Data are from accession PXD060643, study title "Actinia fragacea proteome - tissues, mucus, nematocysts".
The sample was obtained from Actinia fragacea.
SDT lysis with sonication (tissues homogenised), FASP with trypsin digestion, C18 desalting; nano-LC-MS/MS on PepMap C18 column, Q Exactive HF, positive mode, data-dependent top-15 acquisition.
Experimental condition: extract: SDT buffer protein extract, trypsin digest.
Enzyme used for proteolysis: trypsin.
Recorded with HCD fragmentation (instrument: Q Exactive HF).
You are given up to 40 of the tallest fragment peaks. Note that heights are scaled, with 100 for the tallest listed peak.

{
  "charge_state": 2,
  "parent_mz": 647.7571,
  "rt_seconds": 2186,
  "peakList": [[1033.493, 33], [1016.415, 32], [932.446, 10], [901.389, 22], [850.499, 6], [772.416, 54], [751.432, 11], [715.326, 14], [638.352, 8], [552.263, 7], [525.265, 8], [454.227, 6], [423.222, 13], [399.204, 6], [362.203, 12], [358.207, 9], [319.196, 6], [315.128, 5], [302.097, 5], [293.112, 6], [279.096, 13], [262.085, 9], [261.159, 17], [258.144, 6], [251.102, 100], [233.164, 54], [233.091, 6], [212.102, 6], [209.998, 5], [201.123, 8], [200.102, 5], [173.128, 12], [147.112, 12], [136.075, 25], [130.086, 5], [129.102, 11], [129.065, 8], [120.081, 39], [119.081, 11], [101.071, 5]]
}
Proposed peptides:
  DYDGEYEFEK: 0.99
Chemical formula: C58H75N11O23
Theoretical neutral mass: 1293.5037 Da
Precursor mass error: -3.1 ppm
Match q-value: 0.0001
Source protein: Protein disulfide-isomerase (LOC116295368, A0A6P8I2E5)
Protein positions: 211-220
Neutral mass: 1293.500 Da
Specificity: one end was not made by the enzyme
Labelled peaks: 251.10 a2+; 120.08 immonium F; 1016.42 y8+; 136.08 immonium Y; 901.39 y7+; 715.33 y5+; 423.22 y3+; 279.10 b2+; 147.11 y1+; 129.10 y1-H2O+; 552.26 y4+; 258.14 y2-H2O+; 293.11 internal EY; 302.10 internal DGE; 130.09 y1-NH3+